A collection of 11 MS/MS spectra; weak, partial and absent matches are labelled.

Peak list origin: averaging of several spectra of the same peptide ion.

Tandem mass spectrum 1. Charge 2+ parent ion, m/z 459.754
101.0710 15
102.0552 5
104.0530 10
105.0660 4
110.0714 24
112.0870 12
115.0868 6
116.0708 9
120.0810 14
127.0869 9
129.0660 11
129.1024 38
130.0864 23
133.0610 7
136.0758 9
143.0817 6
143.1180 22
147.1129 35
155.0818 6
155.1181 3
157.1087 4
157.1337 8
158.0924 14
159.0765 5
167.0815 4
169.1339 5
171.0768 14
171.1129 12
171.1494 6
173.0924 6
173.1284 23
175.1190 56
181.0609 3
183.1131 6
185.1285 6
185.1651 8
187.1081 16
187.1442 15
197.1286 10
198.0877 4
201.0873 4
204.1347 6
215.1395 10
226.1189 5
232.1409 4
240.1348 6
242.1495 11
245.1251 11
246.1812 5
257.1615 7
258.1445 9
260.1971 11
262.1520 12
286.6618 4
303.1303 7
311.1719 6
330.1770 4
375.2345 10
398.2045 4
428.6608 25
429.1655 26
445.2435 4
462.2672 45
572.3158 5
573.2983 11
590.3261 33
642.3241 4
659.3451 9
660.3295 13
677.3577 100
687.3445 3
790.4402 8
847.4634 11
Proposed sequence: AGLSQSLSR (99%)
Matched peaks:
mz,ion
101.0710,a2
112.0870,Imm-R-NH3
129.0660,b2
143.1180,int GL-CO
157.1087,y1-H2O
158.0924,y1-NH3
171.1129,int GL
175.1190,y1
240.1348,int GLS-H2O
242.1495,b3
245.1251,y2-NH3
258.1445,int GLS
262.1520,y2
286.6618,y5-H2O^2
303.1303,int SQS
311.1719,b4-H2O
330.1770,y6-H2O^2
375.2345,y3
445.2435,y4-NH3
462.2672,y4
572.3158,y5-H2O
573.2983,y5-NH3
590.3261,y5
659.3451,y6-H2O
660.3295,y6-NH3
677.3577,y6
790.4402,y7
847.4634,y8

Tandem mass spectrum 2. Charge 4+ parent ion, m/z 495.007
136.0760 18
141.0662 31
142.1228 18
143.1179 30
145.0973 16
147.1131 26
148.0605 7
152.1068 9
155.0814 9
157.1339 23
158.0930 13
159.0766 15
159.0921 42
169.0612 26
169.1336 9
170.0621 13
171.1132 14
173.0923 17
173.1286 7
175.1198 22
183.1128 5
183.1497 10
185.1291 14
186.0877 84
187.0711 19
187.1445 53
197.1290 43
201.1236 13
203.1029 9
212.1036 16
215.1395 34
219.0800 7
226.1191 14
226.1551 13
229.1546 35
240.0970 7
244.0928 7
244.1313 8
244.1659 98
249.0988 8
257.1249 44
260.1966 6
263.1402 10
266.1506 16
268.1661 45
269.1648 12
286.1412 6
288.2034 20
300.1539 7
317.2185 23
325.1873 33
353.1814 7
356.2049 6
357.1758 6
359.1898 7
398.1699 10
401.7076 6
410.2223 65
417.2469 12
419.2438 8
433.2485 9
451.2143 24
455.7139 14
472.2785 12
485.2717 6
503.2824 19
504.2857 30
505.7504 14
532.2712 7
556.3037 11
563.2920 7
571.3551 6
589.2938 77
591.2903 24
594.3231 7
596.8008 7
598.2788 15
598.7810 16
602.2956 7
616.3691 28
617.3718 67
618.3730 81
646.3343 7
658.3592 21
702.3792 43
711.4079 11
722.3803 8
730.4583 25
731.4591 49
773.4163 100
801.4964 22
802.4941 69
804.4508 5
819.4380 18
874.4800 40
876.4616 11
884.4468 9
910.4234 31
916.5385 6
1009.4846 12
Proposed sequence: ADGTKFGKTEGGAVWLDPK (90%)
Matched peaks:
mz,ion
147.1131,y1
159.0766,a2
159.0921,Imm-W
169.0612,b2-H2O
187.0711,b2
226.1551,y2-H2O
244.0928,b3
244.1659,y2
359.1898,y3
472.2785,y4
602.2956,b6-H2O
658.3592,y5

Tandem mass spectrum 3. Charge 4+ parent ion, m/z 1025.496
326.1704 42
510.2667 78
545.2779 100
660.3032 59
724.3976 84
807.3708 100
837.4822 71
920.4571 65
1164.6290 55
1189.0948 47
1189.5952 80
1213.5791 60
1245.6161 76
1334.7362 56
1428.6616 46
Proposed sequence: AGDYLVLHDTGAYGASMSSNYNSRPLLPEVLFDNGQAR (60%)
Matched peaks:
mz,ion
326.1704,int PEV
510.2667,y9^2
545.2779,y5
660.3032,y6
807.3708,y7
920.4571,y8
1189.0948,y21^2
1189.5952,y21^2+i
1213.5791,b12
1245.6161,y11

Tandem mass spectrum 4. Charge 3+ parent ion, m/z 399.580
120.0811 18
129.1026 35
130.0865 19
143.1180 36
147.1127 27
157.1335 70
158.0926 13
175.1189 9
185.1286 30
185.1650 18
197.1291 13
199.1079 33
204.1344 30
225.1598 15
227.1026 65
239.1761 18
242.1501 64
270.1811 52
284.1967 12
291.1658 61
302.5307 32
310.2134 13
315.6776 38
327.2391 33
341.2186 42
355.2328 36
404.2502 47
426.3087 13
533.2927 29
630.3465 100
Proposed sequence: AIGLVIPELSGK (99%)
Matched peaks:
mz,ion
129.1026,y1-H2O
130.0865,y1-NH3
147.1127,y1
157.1335,a2
185.1286,b2
199.1079,int PE-CO
204.1344,y2
227.1026,int PE
242.1501,b3
270.1811,int GLV
284.1967,int IGL
291.1658,y3
310.2134,int VIP
315.6776,y6^2
327.2391,a4
355.2328,b4
404.2502,y4
533.2927,y5
630.3465,y6

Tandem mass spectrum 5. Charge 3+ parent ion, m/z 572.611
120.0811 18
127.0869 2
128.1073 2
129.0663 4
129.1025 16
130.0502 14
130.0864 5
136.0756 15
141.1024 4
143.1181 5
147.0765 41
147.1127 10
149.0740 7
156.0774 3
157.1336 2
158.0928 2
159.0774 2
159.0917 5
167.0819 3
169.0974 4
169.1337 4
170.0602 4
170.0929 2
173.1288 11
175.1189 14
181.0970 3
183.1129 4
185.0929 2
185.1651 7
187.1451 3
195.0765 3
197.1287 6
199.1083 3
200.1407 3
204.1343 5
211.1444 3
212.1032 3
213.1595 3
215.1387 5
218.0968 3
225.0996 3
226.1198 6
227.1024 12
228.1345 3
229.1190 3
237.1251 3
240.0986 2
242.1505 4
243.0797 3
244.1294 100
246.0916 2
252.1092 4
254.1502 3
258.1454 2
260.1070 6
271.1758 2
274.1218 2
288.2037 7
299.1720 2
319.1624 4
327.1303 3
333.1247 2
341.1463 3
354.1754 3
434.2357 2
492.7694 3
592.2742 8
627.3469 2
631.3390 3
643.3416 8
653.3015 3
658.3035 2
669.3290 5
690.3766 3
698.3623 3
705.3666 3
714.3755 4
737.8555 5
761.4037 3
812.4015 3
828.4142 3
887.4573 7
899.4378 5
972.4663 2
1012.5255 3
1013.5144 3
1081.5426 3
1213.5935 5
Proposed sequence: AGLGYVHNSLSNMQPQ (99%)
Matched peaks:
mz,ion
129.0663,b2
130.0502,y1-NH3
136.0756,Imm-Y
147.0765,y1
218.0968,int NM-CO
226.1198,y2-H2O
227.1024,y2-NH3
228.1345,int GLG
242.1505,b3
244.1294,y2
246.0916,int NM
252.1092,int HN
260.1070,int MQ
271.1758,a4
299.1720,b4
333.1247,int SNM
354.1754,y3-H2O
698.3623,b7
812.4015,b8
899.4378,b9
1012.5255,b10
1013.5144,b10+i
1081.5426,b11-H2O
1213.5935,b12

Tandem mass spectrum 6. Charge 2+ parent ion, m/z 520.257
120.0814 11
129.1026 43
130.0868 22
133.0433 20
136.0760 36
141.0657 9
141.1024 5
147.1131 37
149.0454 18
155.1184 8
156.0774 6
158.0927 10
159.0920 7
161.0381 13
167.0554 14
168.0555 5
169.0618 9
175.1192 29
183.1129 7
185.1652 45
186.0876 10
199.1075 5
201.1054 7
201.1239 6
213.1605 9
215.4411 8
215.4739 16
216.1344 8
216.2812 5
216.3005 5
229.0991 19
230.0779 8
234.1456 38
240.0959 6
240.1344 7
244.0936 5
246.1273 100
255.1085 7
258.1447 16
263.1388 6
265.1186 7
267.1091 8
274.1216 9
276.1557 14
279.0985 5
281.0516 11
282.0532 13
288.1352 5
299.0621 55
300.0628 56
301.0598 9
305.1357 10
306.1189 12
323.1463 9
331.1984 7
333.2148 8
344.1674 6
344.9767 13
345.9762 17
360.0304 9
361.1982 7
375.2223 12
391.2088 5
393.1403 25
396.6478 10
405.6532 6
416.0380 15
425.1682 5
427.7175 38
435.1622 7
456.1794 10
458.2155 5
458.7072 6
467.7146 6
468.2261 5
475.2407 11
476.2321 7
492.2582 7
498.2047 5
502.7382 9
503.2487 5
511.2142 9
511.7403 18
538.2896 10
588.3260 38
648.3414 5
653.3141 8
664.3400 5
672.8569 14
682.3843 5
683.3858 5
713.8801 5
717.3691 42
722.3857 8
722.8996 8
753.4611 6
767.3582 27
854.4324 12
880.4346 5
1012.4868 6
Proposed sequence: ANHELNWR (99%)
Matched peaks:
mz,ion
158.0927,a2
159.0920,Imm-W
169.0618,b2-NH3
175.1192,y1
186.0876,b2
305.1357,b3-H2O
306.1189,b3-NH3
323.1463,b3
361.1982,y2
427.7175,y6^2
435.1622,b4-NH3
458.2155,y3-NH3
475.2407,y3
511.7403,precursor-NH3^2
588.3260,y4
717.3691,y5
854.4324,y6

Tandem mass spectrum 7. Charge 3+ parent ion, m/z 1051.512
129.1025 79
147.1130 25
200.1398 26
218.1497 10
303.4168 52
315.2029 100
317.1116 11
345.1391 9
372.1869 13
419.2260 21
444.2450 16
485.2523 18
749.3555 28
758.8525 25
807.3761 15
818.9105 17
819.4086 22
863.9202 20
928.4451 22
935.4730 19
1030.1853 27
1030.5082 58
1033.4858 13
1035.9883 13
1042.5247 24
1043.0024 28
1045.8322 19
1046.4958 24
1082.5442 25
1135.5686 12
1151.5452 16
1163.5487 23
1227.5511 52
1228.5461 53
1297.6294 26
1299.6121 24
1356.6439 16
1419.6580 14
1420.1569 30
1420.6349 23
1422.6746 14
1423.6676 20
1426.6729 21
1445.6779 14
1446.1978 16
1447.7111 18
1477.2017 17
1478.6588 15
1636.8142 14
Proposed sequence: AKGDALEM(ox)LDREGNPIESQFNYTLEPAK (90%)
Matched peaks:
mz,ion
129.1025,y1-H2O
147.1130,y1
200.1398,b2
218.1497,y2
315.2029,y3
345.1391,int ESQ
372.1869,b4
444.2450,y4
758.8525,b14^2
807.3761,b15^2
818.9105,y14^2
819.4086,y14^2+i
863.9202,b16^2
928.4451,b17^2
935.4730,y8
1030.1853,precursor-CH4SO^3
1030.5082,precursor-CH4SO^3+i
1035.9883,b19^2
1045.8322,precursor-NH3^3
1082.5442,y9
1297.6294,y11
1419.6580,b25^2
1420.1569,b25^2+i
1420.6349,b25^2+2i
1426.6729,y12
1477.2017,y26^2
1636.8142,y14

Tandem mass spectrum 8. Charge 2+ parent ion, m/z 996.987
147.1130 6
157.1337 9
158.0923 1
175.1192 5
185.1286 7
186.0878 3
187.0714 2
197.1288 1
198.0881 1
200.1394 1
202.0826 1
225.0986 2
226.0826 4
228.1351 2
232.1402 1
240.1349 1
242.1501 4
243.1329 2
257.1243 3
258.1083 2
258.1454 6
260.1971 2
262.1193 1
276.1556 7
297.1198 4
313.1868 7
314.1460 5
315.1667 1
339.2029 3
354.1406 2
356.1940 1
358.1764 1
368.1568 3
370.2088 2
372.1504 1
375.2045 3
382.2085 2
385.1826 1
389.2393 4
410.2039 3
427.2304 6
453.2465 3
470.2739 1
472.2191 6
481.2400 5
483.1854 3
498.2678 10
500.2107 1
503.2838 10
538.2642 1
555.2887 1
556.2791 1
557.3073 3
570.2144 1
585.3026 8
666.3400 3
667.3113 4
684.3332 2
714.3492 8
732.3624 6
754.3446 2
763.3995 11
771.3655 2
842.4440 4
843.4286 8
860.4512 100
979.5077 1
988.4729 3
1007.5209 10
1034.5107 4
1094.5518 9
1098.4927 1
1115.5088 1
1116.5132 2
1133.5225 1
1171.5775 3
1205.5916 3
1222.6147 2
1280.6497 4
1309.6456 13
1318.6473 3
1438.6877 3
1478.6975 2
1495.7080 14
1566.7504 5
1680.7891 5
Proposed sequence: ALQNAGESQSFPPYNIEK (99%)
Matched peaks:
mz,ion
147.1130,y1
157.1337,a2
158.0923,int NA-CO
185.1286,b2
186.0878,int NA
187.0714,int GE
200.1394,int NI-CO
228.1351,int NI
242.1501,int LQ
243.1329,int IE
258.1083,int AGE
258.1454,y2-H2O
276.1556,y2
313.1868,b3
314.1460,int QNA
356.1940,int LQN
358.1764,int PPY
372.1504,int NAGE
389.2393,y3
410.2039,b4-NH3
427.2304,b4
470.2739,a5
472.2191,int PPYN
481.2400,b5-NH3
498.2678,b5
503.2838,y4
538.2642,b6-NH3
555.2887,b6
585.3026,int PPYNI
666.3400,y5
667.3113,b7-NH3
684.3332,b7
714.3492,int PPYNIE
754.3446,b8-NH3
763.3995,y6
771.3655,b8
842.4440,y7-H2O
843.4286,y7-NH3
860.4512,y7
988.4729,precursor-NH3^2
1007.5209,y8
1094.5518,y9
1115.5088,b11-H2O
1133.5225,b11
1205.5916,y10-NH3
1222.6147,y10
1309.6456,y11
1438.6877,y12
1495.7080,y13
1566.7504,y14
1680.7891,y15

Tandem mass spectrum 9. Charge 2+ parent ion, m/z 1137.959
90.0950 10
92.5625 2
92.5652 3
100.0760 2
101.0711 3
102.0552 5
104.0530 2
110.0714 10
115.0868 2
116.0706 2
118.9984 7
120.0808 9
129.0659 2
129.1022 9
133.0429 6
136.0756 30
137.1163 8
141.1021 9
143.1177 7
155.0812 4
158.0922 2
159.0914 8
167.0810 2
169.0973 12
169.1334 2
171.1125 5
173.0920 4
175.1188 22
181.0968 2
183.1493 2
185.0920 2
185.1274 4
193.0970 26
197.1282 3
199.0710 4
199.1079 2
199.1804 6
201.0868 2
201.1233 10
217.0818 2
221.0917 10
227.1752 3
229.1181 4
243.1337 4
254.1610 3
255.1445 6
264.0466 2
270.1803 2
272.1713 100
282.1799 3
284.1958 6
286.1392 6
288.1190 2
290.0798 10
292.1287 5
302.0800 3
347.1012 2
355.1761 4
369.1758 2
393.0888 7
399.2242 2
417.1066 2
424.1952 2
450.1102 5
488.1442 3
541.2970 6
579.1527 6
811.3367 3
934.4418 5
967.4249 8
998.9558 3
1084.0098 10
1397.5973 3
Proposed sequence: ADCC(cam)EIWTDVDGVYTC(cam)DPR (90%)
Matched peaks:
mz,ion
102.0552,Imm-E
133.0429,Imm-C(cam)
136.0756,Imm-Y
158.0922,y1-NH3
159.0914,Imm-W
175.1188,y1
199.0710,int TD-H2O
217.0818,int TD
243.1337,int EI
254.1610,y2-H2O
255.1445,y2-NH3
264.0466,int CC(cam)
272.1713,y2
290.0798,b3
393.0888,int CC(cam)E
450.1102,b4
579.1527,b5
811.3367,y6
967.4249,y8
1397.5973,y12

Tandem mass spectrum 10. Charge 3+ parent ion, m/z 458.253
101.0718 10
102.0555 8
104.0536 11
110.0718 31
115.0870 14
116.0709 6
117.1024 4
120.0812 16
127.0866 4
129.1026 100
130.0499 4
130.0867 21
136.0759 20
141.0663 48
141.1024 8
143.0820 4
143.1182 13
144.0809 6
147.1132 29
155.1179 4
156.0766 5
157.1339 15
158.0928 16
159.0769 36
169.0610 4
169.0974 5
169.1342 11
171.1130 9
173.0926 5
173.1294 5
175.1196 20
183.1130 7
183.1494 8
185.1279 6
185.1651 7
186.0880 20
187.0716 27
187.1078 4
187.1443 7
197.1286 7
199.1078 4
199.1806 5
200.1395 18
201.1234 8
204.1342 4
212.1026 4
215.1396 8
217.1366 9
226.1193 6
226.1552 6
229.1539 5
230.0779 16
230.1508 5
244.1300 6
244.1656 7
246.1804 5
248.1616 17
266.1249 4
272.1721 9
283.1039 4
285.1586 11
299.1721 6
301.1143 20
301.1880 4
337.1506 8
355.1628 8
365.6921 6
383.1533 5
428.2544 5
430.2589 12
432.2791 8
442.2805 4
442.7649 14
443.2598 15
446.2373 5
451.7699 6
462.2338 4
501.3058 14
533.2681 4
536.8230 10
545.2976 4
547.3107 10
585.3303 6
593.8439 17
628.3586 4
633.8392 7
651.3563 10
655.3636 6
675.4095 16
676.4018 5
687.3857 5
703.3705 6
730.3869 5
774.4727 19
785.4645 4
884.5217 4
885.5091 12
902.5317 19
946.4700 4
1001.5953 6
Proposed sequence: ADNAVQVKDALTK (99%)
Matched peaks:
mz,ion
101.0718,Imm-Q
116.0709,y2-NH3^2
129.1026,y1-H2O
130.0867,y1-NH3
147.1132,y1
159.0769,a2
169.0610,b2-H2O
187.0716,b2
230.1508,y2-H2O
248.1616,y2
283.1039,b3-H2O
285.1586,int NAV
299.1721,int AVQ
301.1143,b3
428.2544,int KDAL
432.2791,y4
442.7649,y8-H2O^2
443.2598,y8-NH3^2
451.7699,y8^2
462.2338,b9-H2O^2
501.3058,y9^2
536.8230,y10^2
547.3107,y5
585.3303,y11-NH3^2
593.8439,y11^2
651.3563,y12^2
675.4095,y6
676.4018,y6+i
774.4727,y7
884.5217,y8-H2O
885.5091,y8-NH3
902.5317,y8
1001.5953,y9

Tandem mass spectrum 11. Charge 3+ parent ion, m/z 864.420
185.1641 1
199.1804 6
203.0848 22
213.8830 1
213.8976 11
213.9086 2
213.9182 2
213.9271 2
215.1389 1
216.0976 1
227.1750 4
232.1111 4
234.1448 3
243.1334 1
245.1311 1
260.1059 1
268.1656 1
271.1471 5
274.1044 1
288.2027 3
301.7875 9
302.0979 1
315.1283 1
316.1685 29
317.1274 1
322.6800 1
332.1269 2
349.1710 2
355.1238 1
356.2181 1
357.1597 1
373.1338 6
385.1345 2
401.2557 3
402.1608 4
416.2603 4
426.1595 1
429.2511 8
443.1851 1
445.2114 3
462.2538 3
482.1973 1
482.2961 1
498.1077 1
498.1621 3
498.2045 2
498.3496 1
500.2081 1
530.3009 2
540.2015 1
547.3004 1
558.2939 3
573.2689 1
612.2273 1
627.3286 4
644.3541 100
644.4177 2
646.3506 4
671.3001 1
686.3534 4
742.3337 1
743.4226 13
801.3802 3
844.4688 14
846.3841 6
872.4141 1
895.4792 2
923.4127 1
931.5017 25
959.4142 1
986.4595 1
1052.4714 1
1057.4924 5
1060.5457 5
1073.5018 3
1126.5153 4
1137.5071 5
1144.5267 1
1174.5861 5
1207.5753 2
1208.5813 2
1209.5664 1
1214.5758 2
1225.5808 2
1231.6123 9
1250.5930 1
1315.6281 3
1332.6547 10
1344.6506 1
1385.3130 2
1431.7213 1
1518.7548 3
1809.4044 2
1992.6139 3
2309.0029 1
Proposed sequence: AM(ox)LIEGADANASVTGNESTVPMQLR (99%)
Matched peaks:
mz,ion
199.1804,int LI-CO
215.1389,int IE-CO
227.1750,int LI
232.1111,int MQ-CO
243.1334,int IE
260.1059,int MQ
268.1656,b3-CH4SO
288.2027,y2
315.1283,int GADA
322.6800,y5^2
356.2181,int LIE
357.1597,int PMQ
373.1338,int EGAD
402.1608,int TGNE
416.2603,y3
547.3004,y4
627.3286,y5-NH3
644.3541,y5
743.4226,y6
844.4688,y7
931.5017,y8
1060.5457,y9
1174.5861,y10
1214.5758,y11-NH3
1231.6123,y11
1315.6281,y12-NH3
1332.6547,y12
1431.7213,y13
1518.7548,y14

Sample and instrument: The sample was obtained from Escherichia coli. Precursors were fragmented using HCD.